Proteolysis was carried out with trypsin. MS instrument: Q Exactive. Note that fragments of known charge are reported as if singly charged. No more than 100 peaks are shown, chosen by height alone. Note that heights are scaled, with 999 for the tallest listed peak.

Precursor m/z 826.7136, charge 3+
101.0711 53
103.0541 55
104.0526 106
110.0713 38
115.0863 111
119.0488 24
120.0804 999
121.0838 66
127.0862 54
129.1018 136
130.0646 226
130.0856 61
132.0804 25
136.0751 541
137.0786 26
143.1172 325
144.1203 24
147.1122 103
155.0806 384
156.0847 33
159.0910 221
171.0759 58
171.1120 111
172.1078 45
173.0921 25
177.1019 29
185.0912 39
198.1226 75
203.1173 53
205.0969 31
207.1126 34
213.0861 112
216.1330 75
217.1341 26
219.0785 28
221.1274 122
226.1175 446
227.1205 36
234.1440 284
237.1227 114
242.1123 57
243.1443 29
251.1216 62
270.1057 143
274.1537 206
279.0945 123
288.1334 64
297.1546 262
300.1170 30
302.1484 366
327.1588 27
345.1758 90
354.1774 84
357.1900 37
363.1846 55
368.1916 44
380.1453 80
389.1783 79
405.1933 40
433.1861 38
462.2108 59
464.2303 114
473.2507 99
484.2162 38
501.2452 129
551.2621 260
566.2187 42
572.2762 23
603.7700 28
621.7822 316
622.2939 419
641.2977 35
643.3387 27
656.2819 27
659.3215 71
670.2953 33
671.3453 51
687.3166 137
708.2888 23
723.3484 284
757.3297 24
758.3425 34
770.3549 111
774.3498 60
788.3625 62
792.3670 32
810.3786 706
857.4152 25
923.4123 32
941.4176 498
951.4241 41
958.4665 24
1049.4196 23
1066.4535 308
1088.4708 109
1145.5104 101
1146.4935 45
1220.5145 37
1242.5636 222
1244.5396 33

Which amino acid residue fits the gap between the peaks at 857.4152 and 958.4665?
Difference 101.0513, in line with threonine (T) (residue mass 101.0477).

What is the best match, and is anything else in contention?
AVPQAGFWTYDPGFMSTASTESK (confidence 99%)

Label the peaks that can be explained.
101.07 -> Imm-Q, 104.05 -> Imm-M, 120.08 -> Imm-F, 121.08 -> Imm-F M+1, 127.09 -> int(PG-CO), 129.10 -> y1-H2O, 130.09 -> y1-NH3, 136.08 -> Imm-Y, 137.08 -> Imm-Y M+1, 143.12 -> a2, 144.12 -> a2 M+1, 147.11 -> y1, 155.08 -> int(PG), 156.08 -> int(PG) M+1, 159.09 -> Imm-W, 171.11 -> b2, 173.09 -> y3-H2O++, 177.10 -> int(GF-CO), 185.09 -> int(DP-CO), 198.12 -> int(PQ-CO), 205.10 -> int(GF), 213.09 -> int(DP), 216.13 -> y2-H2O, 217.13 -> y2-H2O M+1, 219.08 -> int(MS), 226.12 -> int(PQ), 227.12 -> int(PQ) M+1, 234.14 -> y2, 270.11 -> int(DPG), 279.09 -> int(YD), 288.13 -> int(WT), 297.15 -> int(PQA), 302.15 -> int(PGF), 345.18 -> y3-H2O, 354.18 -> int(PQAG), 363.18 -> y3, 380.15 -> int(TYD), 433.19 -> int(PGFM), 462.21 -> y9-H2O++, 464.23 -> y4, 501.25 -> int(PQAGF), 551.26 -> y5, 566.22 -> int(WTYD), 621.78 -> y12++, 622.29 -> y6, 670.30 -> y13-H2O++, 671.35 -> b7, 687.32 -> int(PQAGFW), 723.35 -> y7, 792.37 -> y8-H2O, 810.38 -> y8, 857.42 -> b8, 923.41 -> y9-H2O, 941.42 -> y9, 958.47 -> b9, 1088.47 -> y10, 1145.51 -> y11, 1242.56 -> y12

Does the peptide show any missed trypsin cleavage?
Missed cleavages: none.